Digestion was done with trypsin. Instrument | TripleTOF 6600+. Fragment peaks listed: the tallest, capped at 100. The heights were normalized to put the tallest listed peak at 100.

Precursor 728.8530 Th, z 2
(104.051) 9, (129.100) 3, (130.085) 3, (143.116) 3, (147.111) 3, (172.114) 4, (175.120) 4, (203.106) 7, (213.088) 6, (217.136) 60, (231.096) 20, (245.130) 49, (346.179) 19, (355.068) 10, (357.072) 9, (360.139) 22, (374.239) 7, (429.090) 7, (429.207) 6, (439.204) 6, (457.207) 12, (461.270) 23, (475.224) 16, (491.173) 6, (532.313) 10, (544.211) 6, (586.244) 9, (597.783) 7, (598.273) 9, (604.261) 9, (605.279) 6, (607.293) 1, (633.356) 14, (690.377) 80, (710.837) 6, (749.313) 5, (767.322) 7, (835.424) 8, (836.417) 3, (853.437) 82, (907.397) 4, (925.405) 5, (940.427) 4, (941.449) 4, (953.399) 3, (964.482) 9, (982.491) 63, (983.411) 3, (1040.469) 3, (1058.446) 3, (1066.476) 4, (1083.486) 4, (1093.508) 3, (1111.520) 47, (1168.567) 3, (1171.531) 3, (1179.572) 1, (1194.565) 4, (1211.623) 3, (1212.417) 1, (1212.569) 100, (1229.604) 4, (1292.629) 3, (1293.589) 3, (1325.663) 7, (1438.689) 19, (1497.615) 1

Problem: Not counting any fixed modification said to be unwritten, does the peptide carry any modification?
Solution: None.

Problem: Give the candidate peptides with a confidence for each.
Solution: MLTEEYGTASNIK
Probability: 0.99

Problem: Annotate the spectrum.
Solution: 104.051 imm. M; 130.085 y_1-NH3; 147.111 y_1; 213.088 int. TE-H2O; 217.136 a_2; 231.096 int. TE; 245.130 b_2; 346.179 b_3; 360.139 int. TEE; 374.239 y_3; 457.207 b_4-H2O; 461.270 y_4; 475.224 b_4; 532.313 y_5; 586.244 b_5-H2O; 597.783 y_11-H2O²⁺; 598.273 y_11-NH3²⁺; 604.261 b_5; 633.356 y_6; 690.377 y_7; 749.313 b_6-H2O; 767.322 b_6; 835.424 y_8-H2O; 836.417 y_8-NH3; 853.437 y_8; 907.397 b_8-H2O; 925.405 b_8; 964.482 y_9-H2O; 982.491 y_9; 1083.486 b_10; 1093.508 y_10-H2O; 1111.520 y_10; 1194.565 y_11-H2O; 1212.569 y_11; 1293.589 b_12-NH3; 1325.663 y_12

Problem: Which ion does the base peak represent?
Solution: Identity of m/z 1212.569: y_11 - the last 11 residues (TEEYGTASNIK), charge 1+.

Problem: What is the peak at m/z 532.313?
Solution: The peak at m/z 532.313 is y_5: the last 5 residues (ASNIK), charge 1+.

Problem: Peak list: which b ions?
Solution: b2, b3, b4, b5, b6, b8 and b10.

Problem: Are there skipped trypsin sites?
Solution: No.